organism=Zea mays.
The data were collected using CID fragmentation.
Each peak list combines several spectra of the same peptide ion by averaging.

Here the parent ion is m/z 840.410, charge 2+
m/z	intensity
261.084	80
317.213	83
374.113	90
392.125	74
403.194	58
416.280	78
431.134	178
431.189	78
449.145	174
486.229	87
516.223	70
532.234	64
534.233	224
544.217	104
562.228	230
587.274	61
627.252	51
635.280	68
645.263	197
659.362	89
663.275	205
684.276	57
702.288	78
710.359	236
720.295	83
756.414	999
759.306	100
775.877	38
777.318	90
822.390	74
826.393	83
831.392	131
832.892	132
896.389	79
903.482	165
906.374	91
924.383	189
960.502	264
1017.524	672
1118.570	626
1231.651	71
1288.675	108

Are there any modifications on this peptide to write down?
No, none.

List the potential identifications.
  EMMGLTGGFPGGEVGLK (confidence 99%)

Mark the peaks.
261.084,b2
317.213,y3
374.113,b3-H2O
392.125,b3
403.194,int. MGLT
416.280,y4
431.134,b4-H2O
449.145,b4
534.233,a5
544.217,b5-H2O
562.228,b5
635.280,a6
645.263,b6-H2O
659.362,y7
663.275,b6
702.288,b7-H2O
710.359,y15 2+
720.295,b7
756.414,y8
759.306,b8-H2O
775.877,y16 2+
777.318,b8
831.392,parent-H2O 2+
896.389,a9
903.482,y9
906.374,b9-H2O
924.383,b9
960.502,y10
1017.524,y11
1118.570,y12
1231.651,y13
1288.675,y14

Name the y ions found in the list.
y3, y4, y7, y8, y9, y10, y11, y12, y13, y14, y15 and y16.

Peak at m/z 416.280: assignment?
The signal at m/z 416.280 is annotated y4: the last 4 residues (VGLK), charge 1+.

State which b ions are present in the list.
b2, b3, b4, b5, b6, b7, b8 and b9.

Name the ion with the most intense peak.
m/z 756.414 is assigned as y8, that is, the last 8 residues (PGGEVGLK), charge 1+.